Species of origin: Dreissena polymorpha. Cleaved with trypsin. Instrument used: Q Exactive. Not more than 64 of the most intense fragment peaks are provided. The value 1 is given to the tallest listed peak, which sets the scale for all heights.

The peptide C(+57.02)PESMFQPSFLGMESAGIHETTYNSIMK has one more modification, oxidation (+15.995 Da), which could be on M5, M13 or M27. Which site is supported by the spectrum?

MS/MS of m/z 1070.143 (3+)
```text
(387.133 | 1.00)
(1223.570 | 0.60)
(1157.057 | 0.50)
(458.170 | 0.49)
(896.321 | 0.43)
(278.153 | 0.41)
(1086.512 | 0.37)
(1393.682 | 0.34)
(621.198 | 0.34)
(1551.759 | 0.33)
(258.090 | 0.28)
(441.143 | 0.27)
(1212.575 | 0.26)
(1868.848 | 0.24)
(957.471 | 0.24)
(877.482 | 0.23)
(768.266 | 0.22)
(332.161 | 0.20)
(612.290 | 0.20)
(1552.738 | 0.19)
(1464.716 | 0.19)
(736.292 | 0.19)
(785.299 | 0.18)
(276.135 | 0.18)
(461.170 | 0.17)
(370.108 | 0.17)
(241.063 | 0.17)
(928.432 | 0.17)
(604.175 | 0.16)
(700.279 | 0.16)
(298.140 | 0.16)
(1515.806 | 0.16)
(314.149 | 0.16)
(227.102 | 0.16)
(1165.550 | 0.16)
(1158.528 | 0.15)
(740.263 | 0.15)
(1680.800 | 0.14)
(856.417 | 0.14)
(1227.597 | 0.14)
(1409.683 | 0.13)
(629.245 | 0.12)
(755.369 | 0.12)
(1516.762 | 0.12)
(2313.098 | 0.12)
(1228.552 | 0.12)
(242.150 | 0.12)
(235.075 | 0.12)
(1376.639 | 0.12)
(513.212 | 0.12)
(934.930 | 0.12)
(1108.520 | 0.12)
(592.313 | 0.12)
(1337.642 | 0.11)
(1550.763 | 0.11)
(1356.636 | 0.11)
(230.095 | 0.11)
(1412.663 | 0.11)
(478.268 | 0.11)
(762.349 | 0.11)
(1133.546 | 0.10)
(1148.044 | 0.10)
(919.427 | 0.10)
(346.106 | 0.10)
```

M5 is the site: C(+57.02)PESM(+15.99)FQPSFLGMESAGIHETTYNSIMK. There is a fit between b5 at 621.198, b7 at 896.321 and y21^2+ at 1157.057 and M5, and none between b5 at 621.198, b7 at 896.321 and y21^2+ at 1157.057 and M13. With the modification on M5 there is a fit to b7 at 896.321, y21^2+ at 1157.057 and y10 at 1223.570; with it on M27 there is not.

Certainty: 99%
Peak assignments: {"278.153": "y2", "478.268": "y4", "592.313": "y5", "755.369": "y6", "856.417": "y7", "957.471": "y8", "1086.512": "y9", "1223.570": "y10", "612.290": "y10^2+", "1393.682": "y12", "1464.716": "y13", "1551.759": "y14", "1680.800": "y15", "1868.848": "y17", "934.930": "y17^2+", "1108.520": "y20^2+", "2313.098": "y21", "1157.057": "y21^2+", "258.090": "b2", "387.133": "b3", "621.198": "b5", "768.266": "b6", "896.321": "b7", "1376.639": "y12-17", "1148.044": "y21-18^2+", "1212.575": "y22-17^2+", "230.095": "a2", "227.102": "int PE", "235.075": "int SM(+15.99)", "242.150": "int AGI", "276.135": "int FQ", "314.149": "int PSF-18", "332.161": "int PSF", "461.170": "int PESM(+15.99)", "736.292": "int PESM(+15.99)FQ"}